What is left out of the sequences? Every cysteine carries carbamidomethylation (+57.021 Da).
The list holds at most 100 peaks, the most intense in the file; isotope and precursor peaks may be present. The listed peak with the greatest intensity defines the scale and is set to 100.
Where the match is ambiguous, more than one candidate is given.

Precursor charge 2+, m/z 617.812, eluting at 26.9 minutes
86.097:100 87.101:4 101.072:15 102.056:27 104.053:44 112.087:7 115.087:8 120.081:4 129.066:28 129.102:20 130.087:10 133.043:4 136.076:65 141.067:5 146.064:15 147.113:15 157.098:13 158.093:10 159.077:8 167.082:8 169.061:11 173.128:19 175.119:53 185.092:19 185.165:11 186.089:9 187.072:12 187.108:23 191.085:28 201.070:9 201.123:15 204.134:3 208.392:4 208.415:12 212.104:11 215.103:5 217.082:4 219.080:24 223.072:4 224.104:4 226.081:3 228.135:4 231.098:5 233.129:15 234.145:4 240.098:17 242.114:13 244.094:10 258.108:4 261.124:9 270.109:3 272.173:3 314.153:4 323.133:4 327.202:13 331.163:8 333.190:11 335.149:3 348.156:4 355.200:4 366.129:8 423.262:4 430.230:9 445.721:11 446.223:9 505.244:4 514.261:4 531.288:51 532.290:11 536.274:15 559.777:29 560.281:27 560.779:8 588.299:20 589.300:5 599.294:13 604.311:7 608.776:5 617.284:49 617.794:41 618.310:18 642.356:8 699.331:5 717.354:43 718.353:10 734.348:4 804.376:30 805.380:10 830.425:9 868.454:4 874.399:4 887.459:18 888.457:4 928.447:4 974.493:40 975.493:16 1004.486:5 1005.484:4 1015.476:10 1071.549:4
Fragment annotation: y(1) at 175.119, y(3) at 333.190, y(5) at 531.288, y(7) at 717.354, y(9) at 887.459, y(10) at 974.493, y(11) at 1071.549, y(11) 2+ at 536.274, b(2) at 261.124, b(3) at 348.156, y(1)-NH3 at 158.093, y(5)-NH3 at 514.261, a(2) at 233.129, int PSG-H2O at 224.104, int GLG at 228.135, int PSG at 242.114, int PSGL at 355.200, imm. L/I at 86.097, imm. E at 102.056, imm. R-NH3 at 112.087, imm. Y at 136.076, imm. L/I isotope at 87.101, y(5) isotope at 532.290, y(7) isotope at 718.353, y(9) isotope at 888.457, y(10) isotope at 975.493
Call: YPSGLGEPTSAR
Chance of being right: 0.99
Share of listed intensity explained: 39%
Backbone bonds with an ion: 7 of 11
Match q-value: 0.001
Source protein: non-specific serine/threonine protein kinase (WNK2, A0ABI7X287)
Protein positions: 1414-1425
Protein's organism: Felis catus
Measured neutral mass: 1233.609 Da
Order taken from the database: G4-L5, G6-E7, P8-T9, S10-A11

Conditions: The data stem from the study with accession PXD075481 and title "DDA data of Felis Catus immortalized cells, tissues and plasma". The sample comes from Felis catus. Resource study building a PeptideAtlas of the domestic cat proteome from immortalized feline cell lines, several tissues and serum using DDA proteomics. Tissues come from a single healthy cat, acquired as technical replicate runs; the aim is identification coverage, not comparison between groups. Conditions of this sample: material: brain tissue; health: healthy. Enzyme used for proteolysis: trypsin. Tandem mass spectra were obtained on Q Exactive HF by means of HCD fragmentation.